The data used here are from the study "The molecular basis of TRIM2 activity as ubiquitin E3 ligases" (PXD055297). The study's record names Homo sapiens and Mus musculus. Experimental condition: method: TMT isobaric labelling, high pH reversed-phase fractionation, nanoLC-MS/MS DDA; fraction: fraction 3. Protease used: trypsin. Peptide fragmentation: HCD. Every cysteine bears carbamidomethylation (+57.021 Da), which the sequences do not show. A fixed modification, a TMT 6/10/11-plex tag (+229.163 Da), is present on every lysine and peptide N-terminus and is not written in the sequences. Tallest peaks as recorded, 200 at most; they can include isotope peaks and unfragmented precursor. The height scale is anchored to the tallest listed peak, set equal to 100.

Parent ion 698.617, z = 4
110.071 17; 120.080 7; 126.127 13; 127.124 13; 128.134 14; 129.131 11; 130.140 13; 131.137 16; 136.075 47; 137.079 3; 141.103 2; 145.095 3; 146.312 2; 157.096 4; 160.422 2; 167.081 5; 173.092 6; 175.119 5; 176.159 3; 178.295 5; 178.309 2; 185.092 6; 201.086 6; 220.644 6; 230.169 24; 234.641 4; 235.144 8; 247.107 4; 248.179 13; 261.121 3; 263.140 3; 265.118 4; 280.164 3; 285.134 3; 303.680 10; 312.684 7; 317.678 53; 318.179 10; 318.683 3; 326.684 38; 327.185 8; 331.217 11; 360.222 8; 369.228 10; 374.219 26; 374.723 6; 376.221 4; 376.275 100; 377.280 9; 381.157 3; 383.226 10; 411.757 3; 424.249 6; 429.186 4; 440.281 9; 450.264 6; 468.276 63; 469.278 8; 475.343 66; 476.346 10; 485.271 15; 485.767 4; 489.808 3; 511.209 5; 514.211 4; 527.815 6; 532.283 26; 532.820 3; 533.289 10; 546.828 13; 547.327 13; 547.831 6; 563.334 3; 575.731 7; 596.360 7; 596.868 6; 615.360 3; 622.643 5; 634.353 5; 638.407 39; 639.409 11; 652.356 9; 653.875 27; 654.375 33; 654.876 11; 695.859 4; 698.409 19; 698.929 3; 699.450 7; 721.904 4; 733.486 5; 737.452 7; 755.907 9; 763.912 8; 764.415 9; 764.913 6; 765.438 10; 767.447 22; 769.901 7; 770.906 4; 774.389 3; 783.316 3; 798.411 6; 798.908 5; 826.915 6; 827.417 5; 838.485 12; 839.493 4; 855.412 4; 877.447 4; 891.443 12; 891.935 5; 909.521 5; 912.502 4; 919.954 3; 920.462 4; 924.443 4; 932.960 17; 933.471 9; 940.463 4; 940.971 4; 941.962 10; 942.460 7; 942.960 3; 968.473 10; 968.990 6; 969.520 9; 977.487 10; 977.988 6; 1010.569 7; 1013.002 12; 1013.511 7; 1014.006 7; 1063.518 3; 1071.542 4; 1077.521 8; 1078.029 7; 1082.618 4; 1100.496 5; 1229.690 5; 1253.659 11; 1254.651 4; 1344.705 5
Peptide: THPSIFGIFDGHGGETAAEYVK 0.99
Modifications: only the fixed ones; Calculated monoisotopic mass: 2790.4383 Da; Matched intensity: 70%; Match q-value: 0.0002; Stretches of unproven order: P3-S4
Fragment assignments: 376.275 y1 | 475.343 y2 | 638.407 y3 | 767.447 y4 | 838.485 y5 | 909.521 y6 | 1010.569 y7 | 1253.659 y10 | 695.859 y11++ | 855.412 y14++ | 940.463 y16++ | 331.217 b1 | 468.276 b2 | 234.641 b2++ | 652.356 b4 | 326.684 b4++ | 765.438 b5 | 383.226 b5++ | 912.502 b6 | 969.520 b7 | 485.271 b7++ | 1082.618 b8 | 1229.690 b9 | 1344.705 b10 | 769.901 b12++ | 798.411 b13++ | 826.915 b14++ | 891.443 b15++ | 941.962 b16++ | 977.487 b17++ | 1013.002 b18++ | 1077.521 b19++ | 450.264 b2-H2O | 634.353 b4-H2O | 317.678 b4-H2O++ | 374.219 b5-H2O++ | 932.960 b16-H2O++ | 968.473 b17-H2O++ | 440.281 a2 | 737.452 a5 | 145.095 int. TA-CO | 157.096 int. PS-CO | 167.081 int. PS-H2O | 173.092 int. TA | 185.092 int. PS | 201.086 int. AE | 235.144 int. YV-CO | 263.140 int. YV | 318.179 int. IFG | 110.071 H immonium | 120.080 F immonium | 136.075 Y immonium | 230.169 tag ion | 126.127 tag reporter | 127.124 tag reporter | 128.134 tag reporter | 129.131 tag reporter | 130.140 tag reporter | 131.137 tag reporter | 137.079 Y immonium isotope | 327.185 b4++ isotope | 374.723 b5-H2O++ isotope | 377.280 y1 isotope | 469.278 b2 isotope | 476.346 y2 isotope | 639.409 y3 isotope | 798.908 b13++ isotope | 827.417 b14++ isotope | 839.493 y5 isotope | 940.971 y16++ isotope | 942.460 b16++ isotope | 942.960 b16++ 2nd isotope | 977.988 b17++ isotope | 1013.511 b18++ isotope | 1014.006 b18++ 2nd isotope | 1078.029 b19++ isotope